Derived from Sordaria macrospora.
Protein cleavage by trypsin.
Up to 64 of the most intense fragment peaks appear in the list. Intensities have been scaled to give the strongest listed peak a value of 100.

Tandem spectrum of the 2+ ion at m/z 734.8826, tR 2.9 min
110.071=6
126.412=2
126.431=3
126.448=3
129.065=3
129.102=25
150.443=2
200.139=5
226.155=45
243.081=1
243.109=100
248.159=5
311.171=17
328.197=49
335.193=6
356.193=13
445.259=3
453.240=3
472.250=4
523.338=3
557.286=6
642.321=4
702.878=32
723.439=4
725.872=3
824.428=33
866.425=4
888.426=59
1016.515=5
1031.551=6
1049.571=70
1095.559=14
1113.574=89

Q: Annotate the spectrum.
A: b3 (243.109), y10 (1113.574), y10-64 (1049.571), y8 (888.426), a4 (328.197), internal PK (226.155), y8-64 (824.428), prec-64^2+ (702.878), y1-18 (129.102), y10-18 (1095.559), b4 (356.193), H immonium (110.071), y3 (335.193), y10^2+ (557.286), y9 (1016.515), y2 (248.159), y4 (472.250), b2 (129.065), prec-18^2+ (725.872), b5 (453.240)

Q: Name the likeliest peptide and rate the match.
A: {"AGNIPKPTAM[Oxidation]HSTK": 0.99}

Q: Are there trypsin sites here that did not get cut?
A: Zero.